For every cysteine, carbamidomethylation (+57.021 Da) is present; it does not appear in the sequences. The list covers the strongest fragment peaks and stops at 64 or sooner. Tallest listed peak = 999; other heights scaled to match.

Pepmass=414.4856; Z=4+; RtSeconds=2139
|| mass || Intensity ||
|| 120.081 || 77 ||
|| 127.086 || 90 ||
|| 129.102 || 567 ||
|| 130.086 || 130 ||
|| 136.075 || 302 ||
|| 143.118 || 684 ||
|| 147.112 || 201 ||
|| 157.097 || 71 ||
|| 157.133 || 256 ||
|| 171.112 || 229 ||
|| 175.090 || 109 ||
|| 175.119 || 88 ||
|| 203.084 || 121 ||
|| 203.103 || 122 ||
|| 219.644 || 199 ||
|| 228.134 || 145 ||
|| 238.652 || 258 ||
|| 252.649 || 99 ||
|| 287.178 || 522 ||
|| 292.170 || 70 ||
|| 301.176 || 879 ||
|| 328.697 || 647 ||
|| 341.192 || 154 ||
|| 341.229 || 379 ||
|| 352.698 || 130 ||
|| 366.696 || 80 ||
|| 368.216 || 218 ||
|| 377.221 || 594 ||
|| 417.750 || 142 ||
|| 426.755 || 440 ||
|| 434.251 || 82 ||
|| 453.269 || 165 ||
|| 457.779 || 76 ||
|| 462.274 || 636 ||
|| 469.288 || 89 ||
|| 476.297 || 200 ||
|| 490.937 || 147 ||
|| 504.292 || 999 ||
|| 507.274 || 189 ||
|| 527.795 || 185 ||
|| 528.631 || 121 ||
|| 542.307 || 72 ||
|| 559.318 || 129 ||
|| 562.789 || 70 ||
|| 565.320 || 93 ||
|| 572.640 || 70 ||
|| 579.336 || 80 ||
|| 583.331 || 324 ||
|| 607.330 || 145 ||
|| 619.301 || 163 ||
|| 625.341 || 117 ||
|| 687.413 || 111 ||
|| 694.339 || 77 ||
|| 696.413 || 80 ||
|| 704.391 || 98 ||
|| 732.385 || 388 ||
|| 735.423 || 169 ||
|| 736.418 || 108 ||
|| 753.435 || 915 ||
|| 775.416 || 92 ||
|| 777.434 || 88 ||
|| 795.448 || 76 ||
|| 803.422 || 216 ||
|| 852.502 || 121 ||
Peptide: ALRYPMAVGLNKGHK (prob. 0.99)
Modified residues: none
Chemical formula: C74H123N23O18S
Theoretical neutral mass: 1653.9137 Da
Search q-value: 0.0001
From protein: Large ribosomal subunit protein eL36 (RPL36, Q9Y3U8)
Species: Homo sapiens
Residues whose order the peaks leave open: G13-H14
Ion assignments:
504.292  b4
753.435  y7
301.176  b5++
143.118  internal AV-CO
462.274  y9++
377.221  y7++
129.102  y1-H2O
426.755  y8++
732.385  b6
341.229  b3
583.331  y5
136.075  imm(Y)
157.133  a2
171.112  internal AV
803.422  b7
147.112  y1
476.297  a4
527.795  y10++
341.192  y3
490.937  y13+++
228.134  internal LN
130.086  y1-NH3
852.502  y8
203.084  internal MA
528.631  y14+++
175.090  internal MA-CO
252.649  b4++
704.391  a6
469.288  y4
696.413  y6
366.696  b6++
157.097  internal VG
292.170  y5++

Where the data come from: Species sampled: Homo sapiens. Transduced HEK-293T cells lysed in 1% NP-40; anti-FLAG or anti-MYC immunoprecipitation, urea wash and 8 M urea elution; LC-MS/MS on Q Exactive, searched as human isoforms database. Sample details: strain: HEK-293T; material: cells. Proteins were digested with trypsin. The measurements used Q Exactive as the mass spectrometer and HCD for fragmentation.